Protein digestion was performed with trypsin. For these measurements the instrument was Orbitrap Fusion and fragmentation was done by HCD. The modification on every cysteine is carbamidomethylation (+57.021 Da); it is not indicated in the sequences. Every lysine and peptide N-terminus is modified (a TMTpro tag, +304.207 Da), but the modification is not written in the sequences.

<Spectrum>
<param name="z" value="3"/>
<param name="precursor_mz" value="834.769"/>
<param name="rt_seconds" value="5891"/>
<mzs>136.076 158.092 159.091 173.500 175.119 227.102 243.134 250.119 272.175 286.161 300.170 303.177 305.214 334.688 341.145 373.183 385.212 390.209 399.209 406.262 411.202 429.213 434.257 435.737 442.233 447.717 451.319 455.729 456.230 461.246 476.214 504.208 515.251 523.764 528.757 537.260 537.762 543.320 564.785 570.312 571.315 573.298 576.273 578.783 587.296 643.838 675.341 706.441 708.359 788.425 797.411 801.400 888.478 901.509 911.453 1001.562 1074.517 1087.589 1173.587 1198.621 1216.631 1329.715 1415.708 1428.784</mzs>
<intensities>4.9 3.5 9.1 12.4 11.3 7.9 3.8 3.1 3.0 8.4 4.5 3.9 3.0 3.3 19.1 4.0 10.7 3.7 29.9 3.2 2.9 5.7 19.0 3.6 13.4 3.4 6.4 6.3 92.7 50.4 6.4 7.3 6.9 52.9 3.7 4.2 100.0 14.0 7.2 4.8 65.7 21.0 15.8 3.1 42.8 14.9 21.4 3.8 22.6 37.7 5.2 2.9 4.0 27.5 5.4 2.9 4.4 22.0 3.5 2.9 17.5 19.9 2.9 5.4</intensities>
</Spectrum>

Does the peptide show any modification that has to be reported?
Negative.

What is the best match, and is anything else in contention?
- EHPENYVLEWLLVDASGAR: secure, 99%

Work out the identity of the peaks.
ion	m/z
b6 2+	537.762
b5 2+	456.230
b2	571.315
y5	461.246
b7 2+	587.296
y8	788.425
b4 2+	399.209
y9	901.509
b9 2+	708.359
y10	1087.589
y7	675.341
y12	1329.715
int(PEN)	341.145
b1	434.257
y11	1216.631
y6	576.273
b8 2+	643.838
a2	543.320
y1	175.119
immonium W	159.091
b2 2+	286.161
int(PE)	227.102
int(PENY)	504.208
int(LEW)	429.213
y13	1428.784
b5	911.453
b4	797.411
immonium Y	136.076
int(WL)	300.170
b6	1074.517
y4-NH3	373.183
y3	303.177
int(LE)	243.134
y4	390.209
b6-H2O 2+	528.757
b7	1173.587
y1-NH3	158.092
b5-NH3 2+	447.717
b3 2+	334.688
a1	406.262
b7-NH3 2+	578.783
tag ion	305.214
int(WL-CO)	272.175
y11-H2O	1198.621
b9	1415.708
int(LEW-H2O)	411.202
b10 2+	801.400

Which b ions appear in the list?
b1, b2, b3, b4, b5, b6, b7, b8, b9 and b10.